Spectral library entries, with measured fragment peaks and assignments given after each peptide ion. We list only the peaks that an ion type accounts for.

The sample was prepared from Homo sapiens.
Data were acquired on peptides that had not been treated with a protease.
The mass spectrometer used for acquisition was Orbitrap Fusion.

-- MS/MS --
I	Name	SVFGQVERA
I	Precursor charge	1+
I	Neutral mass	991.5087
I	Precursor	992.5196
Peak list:
'187.108' '13' b2
'246.156' '100' y2
'334.177' '18' b3
'375.199' '23' y3
'519.254' '21' b5
'618.322' '35' b6
'903.461' '39' b8
'975.485' '42' parent-NH3
Probability: 0.99

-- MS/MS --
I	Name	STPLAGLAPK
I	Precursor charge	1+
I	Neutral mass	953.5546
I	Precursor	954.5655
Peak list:
'147.113' '23' y1
'226.156' '12' y2-H2O
'242.150' '69' internal LAG
'244.166' '100' y2
'282.182' '51' internal PLA
'313.188' '23' internal AGLA
'315.203' '60' y3
'339.202' '63' internal PLAG
'452.252' '20' b5-H2O
'452.288' '59' internal PLAGL
'468.282' '57' y5-NH3
'470.260' '14' b5
'485.310' '46' y5
'509.273' '56' b6-H2O
'523.323' '54' internal PLAGLA
'527.282' '21' b6
'556.349' '14' y6
'612.372' '13' a7
'622.357' '40' b7-H2O
'640.370' '12' b7
'693.393' '29' b8-H2O
'766.486' '61' y8
Probability: 0.99

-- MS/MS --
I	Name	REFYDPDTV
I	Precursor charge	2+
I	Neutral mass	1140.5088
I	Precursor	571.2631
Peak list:
'118.086' '3' y1
'120.081' '3' F immonium
'136.076' '2' Y immonium
'185.092' '1' internal DP-CO
'201.123' '2' y2-H2O
'213.087' '8' internal DP
'217.082' '2' internal DT
'219.134' '8' y2
'286.151' '1' b2
'296.125' '2' internal PDT-H2O
'314.135' '4' internal PDT
'316.151' '4' y3-H2O
'405.224' '1' a3
'413.203' '3' y4-H2O
'416.193' '1' b3-NH3
'431.214' '1' y4
'433.221' '4' b3
'568.288' '6' a4
'596.283' '11' b4
'693.302' '2' b5-H2O
'694.284' '10' b5-NH3
'711.311' '100' b5
'808.365' '1' b6
'906.366' '3' b7-NH3
'923.391' '47' b7
'996.443' '1' a8
'1006.428' '5' b8-H2O
'1024.443' '3' b8
Probability: 0.99

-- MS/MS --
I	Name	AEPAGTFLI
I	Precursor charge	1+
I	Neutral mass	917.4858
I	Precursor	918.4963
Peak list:
'201.087' '32' b2
'245.186' '29' y2
'298.140' '24' b3
'398.203' '16' a5
'426.200' '19' b5
'509.238' '44' b6-H2O
'646.320' '14' a7
'656.305' '60' b7-H2O
'674.316' '33' b7
'700.403' '43' y7-H2O
'718.415' '100' y7
'769.390' '20' b8-H2O
Probability: 0.99